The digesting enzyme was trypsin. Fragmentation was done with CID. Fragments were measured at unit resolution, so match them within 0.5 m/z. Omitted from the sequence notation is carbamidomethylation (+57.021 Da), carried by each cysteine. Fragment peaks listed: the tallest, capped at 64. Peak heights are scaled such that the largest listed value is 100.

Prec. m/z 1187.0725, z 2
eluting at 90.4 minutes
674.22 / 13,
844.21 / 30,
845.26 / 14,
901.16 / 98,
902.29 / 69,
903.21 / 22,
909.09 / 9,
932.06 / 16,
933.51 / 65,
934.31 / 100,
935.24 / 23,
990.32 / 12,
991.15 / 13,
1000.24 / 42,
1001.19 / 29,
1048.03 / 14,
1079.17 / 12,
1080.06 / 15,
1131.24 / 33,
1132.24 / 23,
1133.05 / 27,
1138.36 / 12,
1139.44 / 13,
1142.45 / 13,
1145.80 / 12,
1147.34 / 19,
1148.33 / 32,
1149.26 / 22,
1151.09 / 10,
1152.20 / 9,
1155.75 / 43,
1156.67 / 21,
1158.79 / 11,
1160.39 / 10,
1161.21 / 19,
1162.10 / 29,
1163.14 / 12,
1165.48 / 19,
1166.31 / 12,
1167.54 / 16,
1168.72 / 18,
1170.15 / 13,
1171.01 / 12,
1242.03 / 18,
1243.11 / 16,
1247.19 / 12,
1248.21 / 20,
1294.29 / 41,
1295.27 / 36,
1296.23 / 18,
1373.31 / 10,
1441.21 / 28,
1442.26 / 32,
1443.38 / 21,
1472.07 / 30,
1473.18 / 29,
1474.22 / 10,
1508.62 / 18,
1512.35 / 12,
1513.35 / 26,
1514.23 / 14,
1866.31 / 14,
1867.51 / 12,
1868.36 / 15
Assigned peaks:
  934.31 y17++
  901.16 y9
  902.29 y9 M+1
  1000.24 y10
  1294.29 y12
  1295.27 y12 M+1
  1131.24 y11
  844.21 y8
  1001.19 y10 M+1
  1132.24 y11 M+1
  932.06 b8
  845.26 y8 M+1
  1048.03 y19++
  674.22 y6
  1079.17 b9
  990.32 y18++
  1512.35 y14 or b13-NH3
  1373.31 b11
Top hit: YDDLPEQAFYMVGGIDEVIAK
Certainty: firm
Modified residues: none | Precursor error: +2.5 ppm | Intensity explained: 41% | Backbone bonds with an ion: 10 of 20 | Order taken from the database: Y1-D2, P5-A8, G14-I15, D16-K21